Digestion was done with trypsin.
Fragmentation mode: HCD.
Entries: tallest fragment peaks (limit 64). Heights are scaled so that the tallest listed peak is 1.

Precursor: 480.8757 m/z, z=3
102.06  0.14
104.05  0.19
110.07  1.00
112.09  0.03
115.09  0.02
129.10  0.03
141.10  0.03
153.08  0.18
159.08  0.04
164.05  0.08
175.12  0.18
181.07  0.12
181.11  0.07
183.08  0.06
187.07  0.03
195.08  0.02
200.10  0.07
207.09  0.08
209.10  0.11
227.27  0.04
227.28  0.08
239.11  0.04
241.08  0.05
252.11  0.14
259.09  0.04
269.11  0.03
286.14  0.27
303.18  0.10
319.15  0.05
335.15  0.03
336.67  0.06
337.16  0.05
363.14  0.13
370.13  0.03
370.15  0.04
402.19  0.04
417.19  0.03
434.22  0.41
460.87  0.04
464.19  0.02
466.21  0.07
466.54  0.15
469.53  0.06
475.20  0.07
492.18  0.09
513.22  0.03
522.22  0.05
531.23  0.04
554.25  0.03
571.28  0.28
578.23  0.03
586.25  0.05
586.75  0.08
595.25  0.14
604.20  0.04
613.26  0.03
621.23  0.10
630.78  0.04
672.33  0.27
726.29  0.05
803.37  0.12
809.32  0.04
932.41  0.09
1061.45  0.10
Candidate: [Carbamyl]-HAQEEMTHMQR (confidence 85%)
Mods: carbamylation on the N-terminus
Molecular formula: C56H89N21O20S2
Precursor error: +1.3 ppm
Matched intensity: 75%
Neutral mass: 1439.605 Da
Explained peaks:
ion	m/z
immonium H	110.07
y(3)	434.22
y(4)	571.28
y(4)^2+	286.14
y(5)	672.33
immonium M	104.05
a(1)	153.08
y(1)	175.12
immonium E	102.06
b(2)	252.11
b(3)-17	363.14
y(6)	803.37
b(1)	181.07
b(5)-17	621.23
y(2)	303.18
y(8)	1061.45
y(7)	932.41
b(4)-17	492.18
y(9)-17^2+	586.75
int. AQ	200.10
prec-17^3+	475.20
y(5)^2+	336.67
y(9)-18^2+	586.25
int. EE-18	241.08
y(8)-18^2+	522.22
y(8)^2+	531.23
int. TH	239.11
y(10)^2+	630.78
y(6)^2+	402.19
int. EE	259.09
int. MTH	370.15
int. HM	269.11
y(3)-17	417.19
y(4)-17	554.25
immonium R-17	112.09